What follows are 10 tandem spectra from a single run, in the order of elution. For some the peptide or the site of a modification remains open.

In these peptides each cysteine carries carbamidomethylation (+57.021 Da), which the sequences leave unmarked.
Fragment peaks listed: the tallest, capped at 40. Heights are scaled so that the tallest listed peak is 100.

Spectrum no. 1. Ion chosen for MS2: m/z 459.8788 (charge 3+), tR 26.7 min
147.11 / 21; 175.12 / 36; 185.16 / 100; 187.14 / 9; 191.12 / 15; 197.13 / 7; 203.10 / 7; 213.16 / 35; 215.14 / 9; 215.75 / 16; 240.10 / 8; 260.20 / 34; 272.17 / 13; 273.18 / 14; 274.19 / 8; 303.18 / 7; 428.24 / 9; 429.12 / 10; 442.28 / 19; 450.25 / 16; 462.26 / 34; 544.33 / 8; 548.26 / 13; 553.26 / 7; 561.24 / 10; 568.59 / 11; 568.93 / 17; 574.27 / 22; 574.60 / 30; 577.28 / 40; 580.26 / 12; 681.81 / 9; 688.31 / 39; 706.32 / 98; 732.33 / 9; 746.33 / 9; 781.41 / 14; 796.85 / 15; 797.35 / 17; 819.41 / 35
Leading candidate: AFSM(ox)DEHNAALR [70%]
Peak assignments:
175.12,y1
191.12,a2
544.33,y5
548.26,y10-64^2
580.26,y10^2
Apparently also in the isolation window: VLEDSDLK/2 at m/z 459.74, with y1 147.11, b2 213.16, y2 260.20, y4 462.26, y5 577.28, y6 706.32, y7 819.41

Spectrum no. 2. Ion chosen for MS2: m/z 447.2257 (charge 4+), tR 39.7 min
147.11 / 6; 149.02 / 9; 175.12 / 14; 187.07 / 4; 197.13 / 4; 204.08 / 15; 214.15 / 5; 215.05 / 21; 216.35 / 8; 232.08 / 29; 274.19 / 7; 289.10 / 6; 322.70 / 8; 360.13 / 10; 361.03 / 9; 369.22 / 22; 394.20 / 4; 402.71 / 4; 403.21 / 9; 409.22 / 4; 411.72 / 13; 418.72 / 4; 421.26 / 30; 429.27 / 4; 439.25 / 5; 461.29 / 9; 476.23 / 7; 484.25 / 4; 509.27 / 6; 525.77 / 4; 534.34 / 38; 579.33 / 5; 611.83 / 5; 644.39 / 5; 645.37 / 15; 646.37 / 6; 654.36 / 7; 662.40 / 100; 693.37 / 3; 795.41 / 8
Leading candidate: TSDPYADDPIRHSALK [90%]
Peak assignments:
147.11,y1
461.29,y8^2
611.83,y11^2
693.37,y12^2

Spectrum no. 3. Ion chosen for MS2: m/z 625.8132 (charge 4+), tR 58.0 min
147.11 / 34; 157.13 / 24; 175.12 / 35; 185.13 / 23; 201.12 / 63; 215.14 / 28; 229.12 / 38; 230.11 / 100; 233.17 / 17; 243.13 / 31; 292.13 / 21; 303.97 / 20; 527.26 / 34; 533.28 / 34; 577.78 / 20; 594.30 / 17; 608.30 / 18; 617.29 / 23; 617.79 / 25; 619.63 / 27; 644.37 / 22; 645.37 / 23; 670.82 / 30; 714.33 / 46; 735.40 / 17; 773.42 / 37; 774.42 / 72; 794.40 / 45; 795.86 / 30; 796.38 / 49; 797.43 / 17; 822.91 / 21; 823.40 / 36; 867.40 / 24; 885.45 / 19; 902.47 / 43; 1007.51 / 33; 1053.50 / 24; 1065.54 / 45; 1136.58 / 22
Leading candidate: APTVETVVLYSGETPSEHDQGKR [90%]
Peak assignments:
175.12,y1
527.26,y9^2
577.78,y10^2
670.82,y12^2
714.33,y13^2
795.86,y14^2
797.43,b8
1053.50,y9

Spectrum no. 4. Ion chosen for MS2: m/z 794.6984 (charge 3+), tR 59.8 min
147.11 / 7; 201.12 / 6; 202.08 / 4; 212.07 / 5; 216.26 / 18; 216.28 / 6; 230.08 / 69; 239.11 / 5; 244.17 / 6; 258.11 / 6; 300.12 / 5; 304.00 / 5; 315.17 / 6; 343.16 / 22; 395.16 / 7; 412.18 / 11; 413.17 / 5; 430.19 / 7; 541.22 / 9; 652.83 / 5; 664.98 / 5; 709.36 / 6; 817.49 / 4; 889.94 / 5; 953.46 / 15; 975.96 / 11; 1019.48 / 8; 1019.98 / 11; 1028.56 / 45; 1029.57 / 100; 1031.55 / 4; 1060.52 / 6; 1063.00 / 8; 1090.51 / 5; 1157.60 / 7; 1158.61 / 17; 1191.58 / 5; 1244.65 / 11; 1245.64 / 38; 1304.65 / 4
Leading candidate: GAESSGDM(ox)DVLLTHPSFTSESAK [90%]
Peak assignments:
147.11,y1
201.12,y2-17
258.11,b3
652.83,y12^2
709.36,y13^2
889.94,y16^2
953.46,y9
975.96,y18^2
1019.48,y19^2
1019.98,y19^2 isotope
1063.00,y20^2
1090.51,y10
1191.58,y11
1304.65,y12

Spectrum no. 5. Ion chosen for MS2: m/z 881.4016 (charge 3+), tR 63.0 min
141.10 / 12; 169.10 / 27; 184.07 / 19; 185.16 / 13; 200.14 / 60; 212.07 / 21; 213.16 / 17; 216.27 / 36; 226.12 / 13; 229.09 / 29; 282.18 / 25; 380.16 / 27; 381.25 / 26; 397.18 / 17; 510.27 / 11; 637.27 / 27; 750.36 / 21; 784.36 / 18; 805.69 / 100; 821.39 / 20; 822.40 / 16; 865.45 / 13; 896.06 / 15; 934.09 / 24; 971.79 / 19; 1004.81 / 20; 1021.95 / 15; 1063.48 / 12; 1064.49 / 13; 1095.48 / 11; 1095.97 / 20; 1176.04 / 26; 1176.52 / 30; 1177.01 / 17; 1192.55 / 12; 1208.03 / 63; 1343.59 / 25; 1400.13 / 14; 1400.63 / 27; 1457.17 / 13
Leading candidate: NIPQM(ox)SFDDTDREPDQTFSLNR [60%]
Peak assignments:
200.14,a2
805.69,y20^3
865.45,y7
1021.95,y17^2
1095.48,y18^2
1176.04,y20-64^2
1208.03,y20^2
Apparently also in the isolation window: NNPAIVIIGNNGQIHYDHQNDGANQALSSCQR/4 at m/z 880.42, with b2 229.09, b4 397.18, b5 510.27, y5 637.27, y6 750.36

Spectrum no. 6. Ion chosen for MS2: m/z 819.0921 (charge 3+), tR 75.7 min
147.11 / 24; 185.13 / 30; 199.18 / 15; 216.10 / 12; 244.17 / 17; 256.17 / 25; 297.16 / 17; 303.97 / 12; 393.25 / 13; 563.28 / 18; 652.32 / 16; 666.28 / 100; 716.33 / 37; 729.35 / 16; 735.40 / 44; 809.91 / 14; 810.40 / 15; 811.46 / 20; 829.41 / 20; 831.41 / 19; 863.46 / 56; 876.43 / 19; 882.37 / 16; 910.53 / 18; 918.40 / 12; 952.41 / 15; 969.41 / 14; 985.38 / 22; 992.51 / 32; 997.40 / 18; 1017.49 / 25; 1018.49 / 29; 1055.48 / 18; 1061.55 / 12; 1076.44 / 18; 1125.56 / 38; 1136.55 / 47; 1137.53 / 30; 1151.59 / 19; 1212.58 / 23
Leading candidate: IAALQSAGVVVSM(ox)SPAQLGTTM(ox)YK [90%]
Peak assignments:
147.11,y1
185.13,b2
216.10,int SAG
256.17,b3
297.16,int PAQ
563.28,y10^2
652.32,y6-64
716.33,y6
811.46,b9
829.41,y7
910.53,b10
1125.56,y10
1212.58,y11

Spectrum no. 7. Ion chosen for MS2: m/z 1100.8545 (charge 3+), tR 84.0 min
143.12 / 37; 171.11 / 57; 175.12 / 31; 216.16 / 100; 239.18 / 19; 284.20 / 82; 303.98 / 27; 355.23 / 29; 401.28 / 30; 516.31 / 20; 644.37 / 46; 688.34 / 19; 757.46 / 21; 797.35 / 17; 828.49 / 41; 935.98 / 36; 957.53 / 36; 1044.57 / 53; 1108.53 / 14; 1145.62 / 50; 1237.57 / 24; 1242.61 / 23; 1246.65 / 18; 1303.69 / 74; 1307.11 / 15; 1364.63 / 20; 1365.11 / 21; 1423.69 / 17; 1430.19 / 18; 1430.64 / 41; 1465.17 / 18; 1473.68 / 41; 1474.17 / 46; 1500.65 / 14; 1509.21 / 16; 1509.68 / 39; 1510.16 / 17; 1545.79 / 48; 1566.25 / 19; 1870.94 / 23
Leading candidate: AVLASMDNENM(ox)HTPDIGGQGTTSEAIQDIIR [98%]
Peak assignments:
143.12,a2
171.11,b2
175.12,y1
284.20,b3
355.23,b4
401.28,y3
516.31,y4
644.37,y5
688.34,b7
757.46,y6
828.49,y7
935.98,y18^2
957.53,y8
1044.57,y9
1145.62,y10
1246.65,y11
1303.69,y12
1307.11,y24^2
1364.63,y25^2
1465.17,y27-17^2
1473.68,y27^2
1500.65,y28-17^2
1545.79,y15
1870.94,y18

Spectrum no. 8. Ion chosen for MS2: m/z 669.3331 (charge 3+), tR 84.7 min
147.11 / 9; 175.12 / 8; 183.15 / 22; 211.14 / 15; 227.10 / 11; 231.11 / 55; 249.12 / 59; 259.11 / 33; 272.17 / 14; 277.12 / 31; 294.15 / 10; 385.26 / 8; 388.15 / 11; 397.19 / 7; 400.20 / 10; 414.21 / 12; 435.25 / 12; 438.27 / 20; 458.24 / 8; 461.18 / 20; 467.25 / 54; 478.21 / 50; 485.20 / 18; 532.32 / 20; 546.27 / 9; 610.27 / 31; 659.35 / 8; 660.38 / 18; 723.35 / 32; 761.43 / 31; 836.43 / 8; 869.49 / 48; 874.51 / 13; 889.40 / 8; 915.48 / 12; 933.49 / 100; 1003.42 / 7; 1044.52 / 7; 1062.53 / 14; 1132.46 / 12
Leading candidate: VYHPDYNNELTQFLPR [99%]
Peak assignments:
175.12,y1
272.17,y2
385.26,y3
400.20,b3
532.32,y4
660.38,y5
761.43,y6
874.51,y7
889.40,b7
1003.42,b8
1132.46,b9

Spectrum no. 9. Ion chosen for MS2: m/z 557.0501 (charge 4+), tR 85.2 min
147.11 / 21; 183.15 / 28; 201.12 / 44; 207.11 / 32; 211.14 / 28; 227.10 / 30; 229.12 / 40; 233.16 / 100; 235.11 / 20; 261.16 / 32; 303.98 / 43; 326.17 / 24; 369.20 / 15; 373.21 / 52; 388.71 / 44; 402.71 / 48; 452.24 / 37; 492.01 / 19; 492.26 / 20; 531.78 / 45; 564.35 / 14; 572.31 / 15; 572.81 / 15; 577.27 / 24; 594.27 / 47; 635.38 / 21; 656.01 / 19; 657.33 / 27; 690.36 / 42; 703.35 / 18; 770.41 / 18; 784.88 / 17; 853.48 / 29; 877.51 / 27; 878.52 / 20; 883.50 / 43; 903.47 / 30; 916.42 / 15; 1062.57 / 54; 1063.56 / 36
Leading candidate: IFPEVMHPLVPIDNHIPEK [90%]
Peak assignments:
147.11,y1
233.16,a2
261.16,b2
326.17,int PEV
369.20,y6^2
373.21,y3
492.01,y17^4
492.26,y17^4 isotope
531.78,y9^2
572.31,y10-18^2
572.81,y10-18^2 isotope
577.27,int PIDNH
594.27,int PEVMH
1062.57,y9

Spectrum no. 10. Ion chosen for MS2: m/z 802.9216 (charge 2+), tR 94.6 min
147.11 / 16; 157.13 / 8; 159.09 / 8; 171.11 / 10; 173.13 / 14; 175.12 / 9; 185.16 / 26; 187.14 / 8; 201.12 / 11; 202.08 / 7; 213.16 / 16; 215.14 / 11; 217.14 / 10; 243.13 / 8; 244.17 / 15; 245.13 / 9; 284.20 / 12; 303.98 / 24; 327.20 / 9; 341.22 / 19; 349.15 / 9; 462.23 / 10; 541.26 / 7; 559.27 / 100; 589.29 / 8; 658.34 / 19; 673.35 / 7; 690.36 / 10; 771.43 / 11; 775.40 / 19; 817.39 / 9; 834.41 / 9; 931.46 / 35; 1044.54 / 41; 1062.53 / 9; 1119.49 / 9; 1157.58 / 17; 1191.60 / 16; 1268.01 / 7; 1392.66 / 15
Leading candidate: IVNSFLCLVPDEAK [99%]
Peak assignments:
147.11,y1
185.16,a2
201.12,y2-17
202.08,int NS
213.16,b2
327.20,b3
349.15,int NSF
541.26,y5-18
559.27,y5
658.34,y6
771.43,y7
817.39,b7-17
834.41,b7
931.46,y8
1044.54,y9
1191.60,y10
1392.66,y12

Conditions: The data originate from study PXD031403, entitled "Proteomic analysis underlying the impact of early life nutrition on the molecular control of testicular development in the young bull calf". Sample source (organism): Bos taurus. Recorded for this sample: material: testes parenchyma. Cleavage enzyme: trypsin. MS/MS on Q Exactive, fragmentation by HCD.